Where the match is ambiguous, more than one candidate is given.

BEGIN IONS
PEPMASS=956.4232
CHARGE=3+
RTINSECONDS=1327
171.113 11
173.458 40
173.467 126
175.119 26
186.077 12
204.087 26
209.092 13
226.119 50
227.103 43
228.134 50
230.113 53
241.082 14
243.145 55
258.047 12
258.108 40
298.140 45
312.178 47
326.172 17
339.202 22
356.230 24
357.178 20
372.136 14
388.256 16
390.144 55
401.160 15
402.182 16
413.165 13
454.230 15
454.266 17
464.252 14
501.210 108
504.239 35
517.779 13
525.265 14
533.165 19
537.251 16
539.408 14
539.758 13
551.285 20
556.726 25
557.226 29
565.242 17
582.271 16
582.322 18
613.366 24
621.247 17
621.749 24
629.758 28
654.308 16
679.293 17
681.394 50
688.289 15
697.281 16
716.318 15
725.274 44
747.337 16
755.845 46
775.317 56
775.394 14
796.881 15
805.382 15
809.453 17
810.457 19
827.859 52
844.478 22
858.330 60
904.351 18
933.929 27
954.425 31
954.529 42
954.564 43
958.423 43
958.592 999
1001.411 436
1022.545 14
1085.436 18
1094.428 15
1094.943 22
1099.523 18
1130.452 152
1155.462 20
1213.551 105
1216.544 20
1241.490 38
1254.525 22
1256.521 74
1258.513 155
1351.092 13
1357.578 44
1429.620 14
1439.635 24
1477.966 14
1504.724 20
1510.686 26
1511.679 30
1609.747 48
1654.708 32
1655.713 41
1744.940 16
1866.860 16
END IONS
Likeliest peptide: INKPEVQC[+57.0215]EDPEAVQEPESC[+57.0215]SEHR
P(correct): 99%
PTMs: carbamidomethylation on C8 and carbamidomethylation on C20
Stretches of unproven order: I1-N2, P4-E5, C8-D10, P11-E12, C20-E22
Peak labels: {"175.119": "y1+ +R", "312.178": "y2+ +H", "688.289": "y5+ +C[+57.0215]SE", "775.317": "y6+ +S", "904.351": "y7+ +E", "1001.411": "y8+ +P", "501.210": "y8++", "1130.452": "y9+ +E", "1258.513": "y10+ +Q", "629.758": "y10++", "1357.578": "y11+ +V", "679.293": "y11++", "1654.708": "y14+ +PEA", "827.859": "y14++", "1256.521": "y21++", "228.134": "b2+ +IN", "356.230": "b3+ +K", "582.322": "b5+ +PE", "681.394": "b6+ +V", "809.453": "b7+ +Q", "1213.551": "b10+ +C[+57.0215]ED", "1439.635": "b12+ +PE", "1510.686": "b13+ +A", "755.845": "b13++", "1609.747": "b14+ +V", "805.382": "b14++", "1866.860": "b16+ +QE", "933.929": "b16++", "556.726": "y9-H2O++", "1241.490": "y10-NH3+", "621.247": "y10-NH3++", "1085.436": "y18-NH3++", "339.202": "b3-NH3+", "747.337": "b13-NH3++", "171.113": "int AV", "209.092": "int PE-H2O", "227.103": "int PE", "230.113": "int QE-CO", "243.145": "int NK", "258.108": "int QE", "298.140": "int PEA", "326.172": "int PEV", "357.178": "int EVQ", "413.165": "int DPEA", "454.230": "int PEVQ", "454.266": "int KPEV", "525.265": "int PEAVQ", "533.165": "int QC[+57.0215]ED", "654.308": "int PEAVQE", "557.226": "y9-H2O++ iso1", "621.749": "y10-NH3++ iso1", "1511.679": "b13+ iso1", "1655.713": "y14+ iso1"}

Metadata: Sample details: organism: mouse gut microbiome with Escherichia coli spike-in; material: feces peptides spiked with E. coli peptides; treatment: 13C-labeled E. coli peptide spike-in; dose: 2 atom% 13C. The digestion used trypsin. Fragmentation: HCD; instrument: Orbitrap Fusion.